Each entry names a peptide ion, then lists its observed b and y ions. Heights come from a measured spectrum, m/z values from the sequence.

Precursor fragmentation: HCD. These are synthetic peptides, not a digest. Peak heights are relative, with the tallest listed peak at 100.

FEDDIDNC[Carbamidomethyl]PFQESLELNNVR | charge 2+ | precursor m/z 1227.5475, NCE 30
175.119 21 y_1
274.187 10 y_2
277.118 17 b_2
388.230 15 y_3
392.145 12 b_3
502.273 31 y_4
507.172 39 b_4
615.357 43 y_5
620.256 6 b_5
723.373 5 y_12++
735.283 11 b_6
744.400 35 y_6
803.388 2 y_13++
849.326 9 b_7
857.484 18 y_7
944.516 53 y_8
1009.357 13 b_8
1073.559 39 y_9
1201.617 20 y_10
1348.686 9 y_11
1445.738 100 y_12
1605.769 11 y_13
1719.812 5 y_14
1834.839 8 y_15

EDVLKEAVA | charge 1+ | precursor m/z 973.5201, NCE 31
245.077 38 b_2
344.145 100 b_3
457.229 26 b_4
517.298 28 y_5
585.324 13 b_5
714.367 64 b_6
785.404 52 b_7
884.472 25 b_8

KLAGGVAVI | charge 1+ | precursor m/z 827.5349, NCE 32
231.170 3 y_2
242.186 3 b_2
302.207 2 y_3
313.223 17 b_3
370.245 15 b_4
427.266 28 b_5
515.319 1 y_6
526.335 79 b_6
586.356 3 y_7
597.372 84 b_7
696.440 100 b_8
699.440 2 y_8

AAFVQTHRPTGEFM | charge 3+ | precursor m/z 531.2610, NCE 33
143.081 20 b_2
150.058 75 y_1
290.150 33 b_3
297.127 19 y_2
389.218 7 b_4
456.246 6 b_8++
517.277 2 b_5
538.253 2 y_9++
555.296 2 b_10++
583.807 5 b_11++
602.282 4 y_10++
618.325 2 b_6
648.328 100 b_12++
651.817 11 y_11++
681.291 5 y_6
721.862 20 b_13++
725.351 25 y_12++
755.383 3 b_7
760.869 8 y_13++
837.392 6 y_7
911.485 9 b_8
974.451 7 y_8
1075.499 11 y_9
1203.557 7 y_10
1295.649 4 b_12
1302.626 1 y_11

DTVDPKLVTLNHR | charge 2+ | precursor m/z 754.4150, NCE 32
175.119 12 y_1
217.082 17 b_2
312.178 4 y_2
316.150 4 b_3
426.221 6 y_3
426.756 4 y_7++
431.177 5 b_4
490.804 10 y_8++
539.330 100 y_9++
596.844 6 y_10++
640.353 29 y_5
646.378 2 y_11++
696.902 6 y_12++
739.421 39 y_6
769.409 5 b_7
852.505 47 y_7
868.477 2 b_8
980.600 8 y_8
1077.653 36 y_9
1192.680 10 y_10

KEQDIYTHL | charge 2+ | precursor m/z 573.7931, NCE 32
132.102 17 y_1
258.145 20 b_2
269.161 100 y_2
370.208 46 y_3
501.230 16 b_4
508.246 30 b_8++
761.383 24 y_6
777.378 13 b_6
878.425 64 b_7
889.441 24 y_7
1018.484 45 y_8

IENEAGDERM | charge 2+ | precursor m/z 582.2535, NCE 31
150.058 2 y_1
243.134 52 b_2
306.159 6 y_2
357.177 15 b_3
435.202 34 y_3
461.190 4 y_8++
486.219 8 b_4
550.229 5 y_4
557.257 2 b_5
607.250 48 y_5
678.288 64 y_6
807.330 22 y_7
921.373 100 y_8
1050.416 27 y_9

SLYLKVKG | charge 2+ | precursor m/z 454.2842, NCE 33
201.123 51 b_2
204.134 42 y_2
272.694 2 y_5++
303.203 32 y_3
354.226 38 y_6++
364.187 18 b_3
410.768 13 y_7++
431.298 54 y_4
544.382 63 y_5
704.434 4 b_6
707.445 100 y_6
820.529 3 y_7

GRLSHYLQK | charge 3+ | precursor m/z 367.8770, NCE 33
147.113 17 y_1
214.130 14 b_2
275.171 10 y_2
276.156 53 b_5++
327.214 6 b_3
344.692 4 y_5++
357.688 35 b_6++
388.255 11 y_3
414.246 33 b_4
478.259 1 b_8++
551.305 100 b_5
688.378 1 y_5
714.368 12 b_6
827.452 2 b_7

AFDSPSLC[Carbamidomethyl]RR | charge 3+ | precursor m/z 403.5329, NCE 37
175.119 72 y_1
219.113 10 b_2
246.129 3 y_3++
302.671 4 y_4++
346.187 6 y_5++
394.713 50 y_6++
438.229 100 y_7++
491.251 4 y_3
495.743 31 y_8++
569.277 7 y_9++
788.420 3 y_6